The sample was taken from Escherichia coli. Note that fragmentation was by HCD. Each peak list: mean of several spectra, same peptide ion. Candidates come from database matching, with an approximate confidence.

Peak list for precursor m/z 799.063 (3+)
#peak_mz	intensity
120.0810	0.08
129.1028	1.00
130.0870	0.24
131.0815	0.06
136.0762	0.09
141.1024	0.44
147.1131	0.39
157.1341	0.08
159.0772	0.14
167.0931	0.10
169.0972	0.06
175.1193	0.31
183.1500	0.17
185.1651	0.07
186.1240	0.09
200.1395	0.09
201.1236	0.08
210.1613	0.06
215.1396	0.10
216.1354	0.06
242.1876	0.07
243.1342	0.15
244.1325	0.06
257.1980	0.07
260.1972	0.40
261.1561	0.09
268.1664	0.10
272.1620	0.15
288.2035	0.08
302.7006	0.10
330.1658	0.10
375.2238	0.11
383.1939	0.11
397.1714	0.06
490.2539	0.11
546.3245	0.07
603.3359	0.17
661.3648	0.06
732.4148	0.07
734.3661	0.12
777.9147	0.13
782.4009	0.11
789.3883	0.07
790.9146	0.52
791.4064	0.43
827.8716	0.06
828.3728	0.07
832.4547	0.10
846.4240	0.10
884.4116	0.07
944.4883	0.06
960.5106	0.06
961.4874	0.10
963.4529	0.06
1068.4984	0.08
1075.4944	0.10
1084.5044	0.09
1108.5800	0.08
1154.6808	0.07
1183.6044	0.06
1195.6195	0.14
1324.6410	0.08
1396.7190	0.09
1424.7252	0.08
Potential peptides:
1) KVLESAIANAEH[+57.0215]NDGADIDDLK [more likely than not, 75%]
2) KVLESAIANAE[+57.0215]HNDGADIDDLK [less likely, 20%]
These differ only in where the modification sits.
Organism: Escherichia coli
Fragment annotation for the leading candidate: 129.1028 is y1-18 | 260.1972 is y2 | 147.1131 is y1 | 130.0870 is y1-17 | 603.3359 is y5 | 272.1620 is internal SAI | 375.2238 is y3 | 490.2539 is y4 | 846.4240 is y8 | 330.1658 is internal LES | 1075.4944 is y10 | 1084.5044 is y20^2 | 1068.4984 is b20^2 | 884.4116 is y16^2 | 828.3728 is y15^2 M+1 | 242.1876 is y2-18 | 963.4529 is y18^2 | 827.8716 is y15^2 | 210.1613 is b2-18